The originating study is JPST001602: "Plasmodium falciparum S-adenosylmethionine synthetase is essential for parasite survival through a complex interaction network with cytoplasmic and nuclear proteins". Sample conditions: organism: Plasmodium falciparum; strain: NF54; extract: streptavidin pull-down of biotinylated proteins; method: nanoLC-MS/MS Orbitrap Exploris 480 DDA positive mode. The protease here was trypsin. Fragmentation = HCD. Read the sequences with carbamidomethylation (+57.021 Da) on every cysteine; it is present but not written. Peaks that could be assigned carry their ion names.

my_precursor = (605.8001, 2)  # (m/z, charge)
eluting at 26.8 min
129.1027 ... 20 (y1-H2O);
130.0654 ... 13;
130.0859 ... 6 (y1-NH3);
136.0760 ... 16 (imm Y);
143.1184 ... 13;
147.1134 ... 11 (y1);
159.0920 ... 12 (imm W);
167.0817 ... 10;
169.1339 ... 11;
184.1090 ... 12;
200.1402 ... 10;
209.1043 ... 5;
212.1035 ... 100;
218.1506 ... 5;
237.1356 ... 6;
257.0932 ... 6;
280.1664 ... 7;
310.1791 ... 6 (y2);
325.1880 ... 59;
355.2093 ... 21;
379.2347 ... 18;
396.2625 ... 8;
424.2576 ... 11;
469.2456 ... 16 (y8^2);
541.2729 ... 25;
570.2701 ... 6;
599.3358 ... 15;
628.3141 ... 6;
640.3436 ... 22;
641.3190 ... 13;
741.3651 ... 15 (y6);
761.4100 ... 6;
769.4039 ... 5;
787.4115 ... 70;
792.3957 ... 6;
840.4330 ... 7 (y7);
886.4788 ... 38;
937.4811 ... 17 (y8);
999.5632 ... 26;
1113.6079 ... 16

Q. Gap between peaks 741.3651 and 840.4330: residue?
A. Observed 99.0679, residue mass 99.0684, matched to valine (V).

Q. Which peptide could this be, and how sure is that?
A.
* WSPVCTAVYK: secure